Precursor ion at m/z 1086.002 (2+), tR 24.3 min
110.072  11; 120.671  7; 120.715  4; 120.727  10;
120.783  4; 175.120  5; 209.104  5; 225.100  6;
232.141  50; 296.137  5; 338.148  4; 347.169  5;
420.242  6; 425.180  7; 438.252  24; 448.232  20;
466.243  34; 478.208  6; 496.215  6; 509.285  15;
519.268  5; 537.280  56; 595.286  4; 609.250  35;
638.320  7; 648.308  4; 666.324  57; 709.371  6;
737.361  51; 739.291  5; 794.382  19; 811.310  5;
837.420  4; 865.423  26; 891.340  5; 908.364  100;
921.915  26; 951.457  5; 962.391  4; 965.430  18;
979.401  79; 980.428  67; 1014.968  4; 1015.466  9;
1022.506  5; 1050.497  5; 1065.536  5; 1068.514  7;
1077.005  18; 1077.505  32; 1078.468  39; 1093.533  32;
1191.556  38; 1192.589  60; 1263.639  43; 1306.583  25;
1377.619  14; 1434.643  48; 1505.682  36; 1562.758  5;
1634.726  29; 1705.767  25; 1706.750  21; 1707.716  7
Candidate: AAVSHAEAGADIVAPSDMMDGR
Chance of being right: 99%
Not ruled out: none found
PTMs: none
Matched intensity: 81%
Cleavages seen: 19 of 21
Protein: Delta-aminolevulinic acid dehydratase (hemB, Q72DS3)
Location: 155-176
Taxon: Nitratidesulfovibrio vulgaris
Residues whose order the peaks leave open: S16-D17
Assignments: y1 = 175.120 | y2 = 232.141 | y3 = 347.169 | y4 = 478.208 | y5 = 609.250 | y7 = 811.310 | y8 = 908.364 | y9 = 979.401 | y10 = 1078.468 | y11 = 1191.556 | y12 = 1306.583 | y13 = 1377.619 | y14 = 1434.643 | y15 = 1505.682 | y16 = 1634.726 | y17 = 1705.767 | y18^2+ = 921.915 | y19^2+ = 965.430 | y20^2+ = 1014.968 | b5 = 466.243 | b6 = 537.280 | b7 = 666.324 | b8 = 737.361 | b9 = 794.382 | b10 = 865.423 | b12 = 1093.533 | b14 = 1263.639 | b17 = 1562.758 | y8-17 = 891.340 | b5-18 = 448.232 | b6-18 = 519.268 | b7-18 = 648.308 | a6 = 509.285 | a8 = 709.371 | a10 = 837.420 | a12 = 1065.536 | p-18^2+ = 1077.005 | internal-HA = 209.104 | internal-SH = 225.100 | internal-SHA = 296.137 | internal-HAE = 338.148 | internal-SHAE = 425.180 | H immonium = 110.072 | y20^2+ 13C = 1015.466 | p-18^2+ 13C = 1077.505

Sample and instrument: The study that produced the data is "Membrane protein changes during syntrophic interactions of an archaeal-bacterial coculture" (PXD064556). Species in the dataset: Nitratidesulfovibrio vulgaris str. Hildenborough and Methanococcus maripaludis S2. The digestion used trypsin. MS instrument: Orbitrap Exploris 480 | fragmentation: HCD.